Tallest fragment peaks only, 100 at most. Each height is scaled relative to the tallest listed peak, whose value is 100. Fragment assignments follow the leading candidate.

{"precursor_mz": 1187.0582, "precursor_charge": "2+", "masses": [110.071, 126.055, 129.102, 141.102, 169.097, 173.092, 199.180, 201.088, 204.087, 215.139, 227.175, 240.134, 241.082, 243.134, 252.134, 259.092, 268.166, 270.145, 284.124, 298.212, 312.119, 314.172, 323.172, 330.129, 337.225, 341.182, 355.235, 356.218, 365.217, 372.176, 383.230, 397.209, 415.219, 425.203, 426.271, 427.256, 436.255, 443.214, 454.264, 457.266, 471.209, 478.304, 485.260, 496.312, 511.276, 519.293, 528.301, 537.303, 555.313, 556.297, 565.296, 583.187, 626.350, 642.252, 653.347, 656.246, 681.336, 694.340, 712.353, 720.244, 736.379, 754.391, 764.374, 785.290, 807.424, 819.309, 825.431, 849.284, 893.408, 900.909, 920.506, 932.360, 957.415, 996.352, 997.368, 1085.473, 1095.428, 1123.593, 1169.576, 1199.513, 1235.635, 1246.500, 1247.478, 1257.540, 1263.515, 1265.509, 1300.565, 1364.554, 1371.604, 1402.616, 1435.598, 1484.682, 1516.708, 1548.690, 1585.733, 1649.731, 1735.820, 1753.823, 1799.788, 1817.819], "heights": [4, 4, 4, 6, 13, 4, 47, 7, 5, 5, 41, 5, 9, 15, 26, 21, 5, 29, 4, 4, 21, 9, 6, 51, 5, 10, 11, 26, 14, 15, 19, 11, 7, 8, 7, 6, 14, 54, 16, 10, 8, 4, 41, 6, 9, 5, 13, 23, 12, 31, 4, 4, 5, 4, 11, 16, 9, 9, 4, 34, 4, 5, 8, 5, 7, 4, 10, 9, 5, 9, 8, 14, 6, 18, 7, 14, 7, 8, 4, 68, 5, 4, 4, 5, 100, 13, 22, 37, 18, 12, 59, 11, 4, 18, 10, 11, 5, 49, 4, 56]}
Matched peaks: 583.19: y4 | 720.24: y5 | 849.28: y6 | 996.35: y7 | 1095.43: y8 | 1263.52: y10 | 1364.55: y11 | 1435.60: y12 | 1548.69: y13 | 1649.73: y14 | 1817.82: y16 | 227.18: b2 | 356.22: b3 | 485.26: b4 | 556.30: b5 | 653.35: b6 | 825.43: b8 | 656.25: y5-CH4SO | 785.29: y6-CH4SO | 932.36: y7-CH4SO | 1199.51: y10-CH4SO | 1300.57: y11-CH4SO | 1371.60: y12-CH4SO | 1484.68: y13-CH4SO | 1585.73: y14-CH4SO | 1753.82: y16-CH4SO | 900.91: y16-NH3++ | 807.42: b8-H2O | 920.51: b9-H2O | 199.18: a2 | 457.27: a4 | 528.30: a5 | 240.13: internal APA | 252.13: internal PAT-H2O | 268.17: internal PAV | 270.15: internal PAT | 312.12: internal EEA-H2O | 330.13: internal EEA | 341.18: internal APAT | 372.18: internal IEE | 383.23: internal PATI | 443.21: internal IEEA | 454.26: internal PATIA | 555.31: internal PATIAT | 681.34: internal PAVFEH | 110.07: imm. H
Proposed sequence: IIEEAPATIATPAVFEHM[Oxidation]EQC[Carbamidomethyl], 99%
Modifications: oxidation on M18 and carbamidomethylation on C21; Theoretical neutral mass: 2372.1028 Da; Backbone bonds with an ion: 15 of 20; Source protein: Acetyl-CoA carboxylase 1 (ACACA, Q13085); Location: 387-407; Species: Homo sapiens; Observed mass: 2372.102 Da; Cleavage: one end was not made by the enzyme; Stretches of unproven order: P12-A13, M18-C21

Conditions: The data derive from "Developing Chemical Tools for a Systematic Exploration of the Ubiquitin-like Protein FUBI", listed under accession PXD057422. The sample was taken from Homo sapiens. Sample conditions: strain: HEK293T; material: cell lysate pulldown; extract: neutravidin affinity pulldown. Protease: trypsin. The measurements were made on Orbitrap Exploris 480. Fragments with a clear isotope pattern were recalculated as singly charged ions.